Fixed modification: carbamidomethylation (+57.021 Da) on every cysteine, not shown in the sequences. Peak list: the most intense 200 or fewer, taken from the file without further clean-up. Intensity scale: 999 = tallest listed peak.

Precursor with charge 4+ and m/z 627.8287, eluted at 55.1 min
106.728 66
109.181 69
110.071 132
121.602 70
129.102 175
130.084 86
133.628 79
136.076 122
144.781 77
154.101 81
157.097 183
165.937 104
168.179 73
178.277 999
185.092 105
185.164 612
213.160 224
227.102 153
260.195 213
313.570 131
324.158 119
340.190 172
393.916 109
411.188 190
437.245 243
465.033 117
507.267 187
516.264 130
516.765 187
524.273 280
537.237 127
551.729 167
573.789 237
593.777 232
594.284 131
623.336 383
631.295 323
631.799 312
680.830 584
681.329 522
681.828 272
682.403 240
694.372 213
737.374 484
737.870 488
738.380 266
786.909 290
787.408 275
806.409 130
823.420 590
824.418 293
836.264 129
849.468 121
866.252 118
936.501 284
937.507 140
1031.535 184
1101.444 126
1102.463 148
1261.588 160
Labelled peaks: 260.195 -> y2 +LK | 682.403 -> y5 +REH | 1031.535 -> y8 +FSD | 516.264 -> y8++ | 573.789 -> y9++ +D | 1261.588 -> y10 +D | 631.295 -> y10++ | 680.830 -> y11++ +V | 737.374 -> y12++ +L | 786.909 -> y13++ +V | 185.092 -> b2 +SP | 411.188 -> b4 +PE | 524.273 -> b5 +L | 623.336 -> b6 +V | 694.372 -> b7 +A | 823.420 -> b8 +E | 936.501 -> b9 +I | 129.102 -> y1-H2O | 130.084 -> y1-NH3 | 507.267 -> y8-H2O++ | 157.097 -> a2 | 185.164 -> internal-LV-CO | 213.160 -> internal-LV | 227.102 -> internal-PE | 324.158 -> internal-PPE | 340.190 -> internal-PEL | 110.071 -> immonium H | 631.799 -> y10++ isotope | 681.329 -> y11++ isotope | 681.828 -> y11++ 2nd isotope | 737.870 -> y12++ isotope | 787.408 -> y13++ isotope | 824.418 -> b8 isotope | 937.507 -> b9 isotope
Proposed peptide: SPPELVAEIVLVDDFSDREHLK
Confidence: firm, 98%
PTMs: none | Theoretical neutral mass: 2507.2908 Da | Cleavages seen: 14 of 21 | From protein: Polypeptide N-acetylgalactosaminyltransferase 10 (GALNT10, Q86SR1) | Residues: 172-193 | Neutral mass: 2507.286 Da | Order not fixed by the main ion series: S1-P2, P3-E4, F15-D17, R18-H20, L21-K22

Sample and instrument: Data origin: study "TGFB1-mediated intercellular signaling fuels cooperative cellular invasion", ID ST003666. The analysed material came from Homo sapiens. Sample conditions: material: conditioned medium; strain: follower subpopulation. The protease used was trypsin. Acquisition: HCD on Thermo Orbitrap Fusion Lumos Tribrid.